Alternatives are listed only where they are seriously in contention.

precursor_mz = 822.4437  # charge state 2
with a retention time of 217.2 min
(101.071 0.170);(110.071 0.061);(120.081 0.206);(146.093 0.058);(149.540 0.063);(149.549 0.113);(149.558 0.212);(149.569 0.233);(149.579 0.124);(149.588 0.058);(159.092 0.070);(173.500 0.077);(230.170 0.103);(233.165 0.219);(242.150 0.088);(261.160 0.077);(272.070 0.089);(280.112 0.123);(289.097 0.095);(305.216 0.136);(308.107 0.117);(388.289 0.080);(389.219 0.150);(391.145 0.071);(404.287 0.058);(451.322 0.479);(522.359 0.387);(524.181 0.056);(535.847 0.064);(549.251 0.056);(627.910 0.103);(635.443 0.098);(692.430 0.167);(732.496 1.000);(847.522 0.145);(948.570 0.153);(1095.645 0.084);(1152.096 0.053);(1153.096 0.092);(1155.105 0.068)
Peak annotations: immonium Q at 101.071, immonium F at 120.081, a2 at 233.165, LQ internal at 242.150, b2 at 261.160, C[Carbamidomethyl]F-CO internal at 280.112, QC[Carbamidomethyl] internal at 289.097, whole tag at 305.216, C[Carbamidomethyl]F internal at 308.107, b3 at 389.219, y1 at 451.322, y2 at 522.359, C[Carbamidomethyl]FTD internal at 524.181, b4 at 549.251, y3 at 635.443, y4 at 732.496, y5 at 847.522, y6 at 948.570, y7 at 1095.645
Best match: FLQC[Carbamidomethyl]FTDPLAK[TMTpro]
Reliability: firm
Alternatives: none
Mods: carbamidomethylation on C4 and a TMTpro tag on K11
Elemental formula: C70[13C]7H119N15[15N]2O20S
Share of listed intensity explained: 66%
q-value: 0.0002
From protein: DNA replication licensing factor MCM4 (Mcm4, P49717)
Position in protein: 168-178

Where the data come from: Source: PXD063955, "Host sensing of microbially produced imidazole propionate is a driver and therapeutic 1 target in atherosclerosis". The biological source of the sample is Mus musculus. The proteins underwent trypsin digestion. Spectra from Orbitrap Fusion, fragmentation method HCD.